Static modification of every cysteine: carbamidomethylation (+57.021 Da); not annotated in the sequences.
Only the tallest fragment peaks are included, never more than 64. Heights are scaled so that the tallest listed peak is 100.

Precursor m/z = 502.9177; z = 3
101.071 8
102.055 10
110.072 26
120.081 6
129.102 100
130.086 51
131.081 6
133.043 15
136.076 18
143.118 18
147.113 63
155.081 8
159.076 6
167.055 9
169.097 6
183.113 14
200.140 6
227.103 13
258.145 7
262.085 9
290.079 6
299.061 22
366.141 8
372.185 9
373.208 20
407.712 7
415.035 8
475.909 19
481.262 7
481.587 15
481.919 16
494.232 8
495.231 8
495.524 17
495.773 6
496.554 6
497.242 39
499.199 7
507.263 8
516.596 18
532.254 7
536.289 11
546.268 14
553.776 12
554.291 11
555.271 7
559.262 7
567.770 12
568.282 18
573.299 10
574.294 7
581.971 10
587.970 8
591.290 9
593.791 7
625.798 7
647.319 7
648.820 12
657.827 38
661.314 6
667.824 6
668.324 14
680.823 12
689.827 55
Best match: KGADGVMRTM(ox)APEK (possible) / KGADGVM(ox)RTMAPEK (possible)
Peak labels (first sequence): 102.055 immonium E, 120.081 b(3)-H2O 2+, 129.102 y(1)-H2O, 130.086 y(1)-NH3, 147.113 y(1), 169.097 b(2)-NH3, 258.145 y(2)-H2O, 372.185 b(4), 373.208 y(3), 481.587 precursor-CH4SO 3+, 481.919 precursor-CH4SO 3+ iso1, 497.242 precursor-NH3 3+, 532.254 b(10) 2+, 559.262 b(11)-NH3 2+, 567.770 b(11) 2+, 568.282 y(10) 2+, 625.798 y(11) 2+, 657.827 y(13)-CH4SO 2+, 661.314 y(12) 2+, 680.823 b(13) 2+, 689.827 y(13) 2+

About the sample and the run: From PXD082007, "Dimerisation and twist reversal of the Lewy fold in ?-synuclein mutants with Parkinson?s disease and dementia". The analysed material came from Homo sapiens. Recorded for this sample: material: brain; extract: sarkosyl-insoluble fraction; clinical group: Parkinson's disease; method: label-free LC-MS/MS, Q Exactive Plus. The sample was digested using trypsin. Fragmented using HCD.